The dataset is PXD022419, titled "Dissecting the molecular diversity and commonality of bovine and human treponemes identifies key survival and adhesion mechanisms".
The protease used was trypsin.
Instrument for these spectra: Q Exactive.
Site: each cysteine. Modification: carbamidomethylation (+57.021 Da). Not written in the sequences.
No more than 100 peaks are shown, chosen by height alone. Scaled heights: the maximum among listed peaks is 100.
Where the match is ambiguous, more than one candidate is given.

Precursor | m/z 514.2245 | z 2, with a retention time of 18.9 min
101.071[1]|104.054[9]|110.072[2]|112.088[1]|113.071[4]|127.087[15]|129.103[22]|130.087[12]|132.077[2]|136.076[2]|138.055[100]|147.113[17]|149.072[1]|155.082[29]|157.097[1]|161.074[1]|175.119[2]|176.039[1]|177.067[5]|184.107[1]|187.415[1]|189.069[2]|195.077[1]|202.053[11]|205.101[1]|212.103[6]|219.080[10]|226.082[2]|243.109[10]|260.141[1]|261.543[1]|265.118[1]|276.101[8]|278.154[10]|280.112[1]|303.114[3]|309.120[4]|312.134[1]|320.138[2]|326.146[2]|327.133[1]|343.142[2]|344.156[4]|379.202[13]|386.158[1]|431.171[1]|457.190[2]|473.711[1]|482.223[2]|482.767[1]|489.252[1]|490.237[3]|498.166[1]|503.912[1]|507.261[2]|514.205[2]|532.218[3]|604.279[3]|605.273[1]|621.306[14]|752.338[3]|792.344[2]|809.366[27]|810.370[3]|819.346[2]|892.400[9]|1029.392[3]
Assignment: AM[Oxidation]GMNQTMK
ID confidence: very strong, 99%
Modifications: oxidation on M2
Elemental formula: C39H70N12O14S3
Theoretical neutral mass: 1026.4297 Da
Share of listed intensity explained: 53%
Residues whose order the peaks leave open: A1-M2
Interpreted peaks:
147.113: y1
278.154: y2
379.202: y3
507.261: y4
621.306: y5
752.338: y6
809.366: y7
219.080: b2
276.101: b3
129.103: y1-H2O
130.087: y1-NH3
260.141: y2-H2O
489.252: y4-H2O
490.237: y4-NH3
604.279: y5-NH3
792.344: y7-NH3
892.400: y8-CH4SO
155.082: b2-CH4SO
212.103: b3-CH4SO
343.142: b4-CH4SO
457.190: b5-CH4SO
482.223: parent-CH4SO²⁺
303.114: internal-GMN
326.146: internal-NQT-H2O
344.156: internal-NQT
431.171: internal-GMNQ
101.071: imm(Q)
104.054: imm(M)
810.370: y7 isotope